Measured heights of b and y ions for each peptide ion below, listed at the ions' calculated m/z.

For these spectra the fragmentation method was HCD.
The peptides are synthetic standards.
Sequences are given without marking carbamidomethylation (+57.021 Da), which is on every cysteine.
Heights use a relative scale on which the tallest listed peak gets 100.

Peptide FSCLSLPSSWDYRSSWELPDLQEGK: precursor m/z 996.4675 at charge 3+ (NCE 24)
204.13 | 1 "y2"
235.11 | 2 "b2"
333.18 | 1 "y3"
395.14 | 10 "b3"
461.24 | 1 "y4"
508.22 | 5 "b4"
574.32 | 4 "y5"
595.25 | 4 "b5"
607.81 | 1 "y10++"
708.34 | 7 "b6"
772.89 | 1 "y13++"
786.40 | 13 "y7"
805.39 | 1 "b7"
854.42 | 4 "y14++"
887.40 | 1 "b15++"
899.48 | 3 "y8"
911.93 | 2 "y15++"
979.46 | 1 "b9"
980.44 | 1 "b16++"
1004.97 | 2 "y16++"
1028.53 | 2 "y9"
1044.96 | 1 "b17++"
1048.49 | 2 "y17++"
1092.01 | 3 "y18++"
1101.50 | 1 "b18++"
1140.53 | 100 "y19++"
1197.07 | 14 "y20++"
1214.61 | 1 "y10"
1240.59 | 29 "y21++"
1297.13 | 8 "y22++"
1301.64 | 1 "y11"
1377.15 | 2 "y23++"
1388.67 | 1 "y12"
1420.66 | 1 "y24++"
1421.14 | 2 "b24++"
1707.83 | 1 "y14"

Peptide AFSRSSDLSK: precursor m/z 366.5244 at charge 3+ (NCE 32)
147.11 | 100 "y1"
234.14 | 90 "y2"
347.23 | 32 "y3"
440.23 | 73 "y8++"
462.25 | 11 "b4"
462.26 | 11 "y4"
513.76 | 38 "y9++"
636.31 | 11 "b6"
636.32 | 11 "y6"
751.34 | 25 "b7"

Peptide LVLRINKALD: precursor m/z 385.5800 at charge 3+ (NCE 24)
134.04 | 3 "y1"
213.16 | 15 "b2"
241.68 | 1 "b4++"
247.13 | 6 "y2"
318.17 | 1 "y3"
326.24 | 1 "b3"
415.25 | 2 "y7++"
419.29 | 1 "b7++"
446.26 | 3 "y4"
454.81 | 8 "b8++"
471.79 | 100 "y8++"
482.34 | 1 "b4"
511.35 | 1 "b9++"
521.32 | 57 "y9++"
560.30 | 1 "y5"
673.39 | 1 "y6"

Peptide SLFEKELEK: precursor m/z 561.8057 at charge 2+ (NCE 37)
147.11 | 100 "y1"
201.12 | 50 "b2"
389.24 | 11 "y3"
461.75 | 25 "y7++"
518.28 | 33 "y4"
518.29 | 33 "y8++"
646.38 | 18 "y5"
734.37 | 10 "b6"
775.42 | 29 "y6"
922.49 | 46 "y7"

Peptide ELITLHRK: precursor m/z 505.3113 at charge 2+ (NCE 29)
147.11 | 4 "y1"
243.13 | 52 "b2"
277.18 | 3 "y4++"
303.21 | 11 "y2"
327.71 | 21 "y5++"
356.22 | 6 "b3"
384.25 | 43 "y6++"
432.26 | 11 "b7++"
440.27 | 42 "y3"
440.79 | 15 "y7++"
457.27 | 5 "b4"
553.36 | 33 "y4"
570.35 | 1 "b5"
654.40 | 100 "y5"
707.41 | 1 "b6"
767.49 | 48 "y6"
863.51 | 4 "b7"
880.57 | 1 "y7"

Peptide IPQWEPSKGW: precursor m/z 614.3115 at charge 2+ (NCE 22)
205.10 | 52 "y1"
211.14 | 6 "b2"
262.12 | 10 "y2"
339.20 | 6 "b3"
509.24 | 10 "y8++"
512.27 | 6 "b9++"
525.28 | 5 "b4"
557.77 | 100 "y9++"
574.30 | 22 "y5"
654.32 | 16 "b5"
703.34 | 10 "y6"
838.41 | 3 "b7"
889.42 | 17 "y7"
966.50 | 11 "b8"
1017.48 | 10 "y8"
1023.53 | 4 "b9"
1114.53 | 5 "y9"

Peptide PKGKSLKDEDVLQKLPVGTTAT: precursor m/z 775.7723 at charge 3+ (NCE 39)
120.07 | 97 "y1"
191.10 | 49 "y2"
226.15 | 100 "b2"
283.18 | 20 "b3"
292.15 | 4 "y3"
370.24 | 29 "b7++"
411.27 | 28 "b4"
427.76 | 8 "b8++"
492.28 | 12 "b9++"
498.30 | 11 "b5"
549.79 | 47 "b10++"
599.33 | 40 "b11++"
611.39 | 37 "b6"
646.34 | 34 "y7"
655.87 | 36 "b12++"
719.90 | 33 "b13++"
739.48 | 23 "b7"
759.42 | 13 "y8"
783.95 | 10 "b14++"
840.49 | 13 "b15++"
854.51 | 16 "b8"
887.52 | 9 "y9"
983.55 | 18 "b9"
1098.58 | 32 "b10"
1197.65 | 28 "b11"
1310.73 | 29 "b12"
1438.79 | 25 "b13"

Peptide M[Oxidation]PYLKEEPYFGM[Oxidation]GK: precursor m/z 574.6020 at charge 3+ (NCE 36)
147.11 | 18 "y1"
204.13 | 33 "y2"
245.10 | 17 "b2"
351.17 | 15 "y3"
408.19 | 81 "y4"
408.19 | 81 "y7++"
502.74 | 3 "b8++"
521.24 | 15 "b4"
537.23 | 4 "y9++"
555.26 | 100 "y5"
601.28 | 4 "y10++"
649.34 | 2 "b5"
718.32 | 42 "y6"
778.38 | 3 "b6"
815.38 | 54 "y7"
907.42 | 4 "b7"
944.42 | 7 "y8"
1073.46 | 7 "y9"
1201.56 | 3 "y10"

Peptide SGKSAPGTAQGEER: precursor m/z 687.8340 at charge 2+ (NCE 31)
175.12 | 3 "y1"
273.16 | 9 "b3"
304.16 | 2 "y2"
360.19 | 12 "b4"
431.22 | 32 "b5"
472.73 | 6 "y9++"
490.23 | 4 "y4"
508.24 | 2 "y10++"
615.81 | 7 "y12++"
618.28 | 2 "y5"
689.32 | 4 "y6"
790.37 | 2 "y7"
847.39 | 7 "y8"
944.44 | 100 "y9"
1015.48 | 16 "y10"
1102.51 | 31 "y11"

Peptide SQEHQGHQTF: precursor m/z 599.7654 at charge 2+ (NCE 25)
166.09 | 14 "y1"
216.10 | 17 "b2"
267.13 | 23 "y2"
395.19 | 15 "y3"
466.70 | 88 "b8++"
517.23 | 100 "b9++"
589.27 | 12 "y5"
717.33 | 13 "y6"
804.34 | 35 "b7"
854.39 | 15 "y7"
932.40 | 33 "b8"
983.43 | 22 "y8"

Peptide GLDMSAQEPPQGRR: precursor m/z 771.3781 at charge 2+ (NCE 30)
171.11 | 4 "b2"
175.12 | 15 "y1"
286.14 | 14 "b3"
388.24 | 1 "y3"
417.18 | 2 "b4"
484.26 | 2 "y8++"
504.21 | 3 "b5"
519.78 | 5 "y9++"
563.29 | 4 "y10++"
575.25 | 4 "b6"
613.35 | 2 "y5"
628.81 | 100 "y11++"
686.33 | 8 "y12++"
703.31 | 4 "b7"
710.41 | 57 "y6"
742.87 | 2 "y13++"
832.35 | 12 "b8"
839.45 | 2 "y7"
967.51 | 2 "y8"
1038.54 | 2 "y9"
1125.58 | 3 "y10"
1367.64 | 5 "b13"

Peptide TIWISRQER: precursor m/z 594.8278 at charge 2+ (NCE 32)
175.12 | 100 "y1"
215.14 | 37 "b2"
294.66 | 2 "y4++"
304.16 | 7 "y2"
338.18 | 4 "y5++"
394.72 | 5 "y6++"
401.22 | 27 "b3"
432.22 | 12 "y3"
487.76 | 53 "y7++"
514.30 | 4 "b4"
544.30 | 14 "y8++"
588.32 | 2 "y4"
675.35 | 11 "y5"
757.44 | 6 "b6"
788.44 | 15 "y6"
885.49 | 3 "b7"
974.52 | 15 "y7"
1014.54 | 36 "b8"

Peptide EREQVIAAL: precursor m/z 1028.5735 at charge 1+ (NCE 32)
203.14 | 4 "y2"
286.15 | 24 "b2"
387.26 | 4 "y4"
415.19 | 37 "b3"
543.25 | 20 "b4"
642.32 | 26 "b5"
755.40 | 26 "b6"
826.44 | 34 "b7"
897.48 | 61 "b8"
899.53 | 100 "y8"

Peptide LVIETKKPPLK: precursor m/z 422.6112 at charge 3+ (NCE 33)
147.11 | 20 "y1"
213.16 | 26 "b2"
260.20 | 4 "y2"
355.75 | 2 "y6++"
357.25 | 13 "y3"
406.27 | 22 "y7++"
454.30 | 100 "y4"
470.79 | 14 "y8++"
527.34 | 43 "y9++"
576.87 | 19 "y10++"
582.40 | 26 "y5"
710.49 | 10 "y6"
811.54 | 36 "y7"
940.58 | 27 "y8"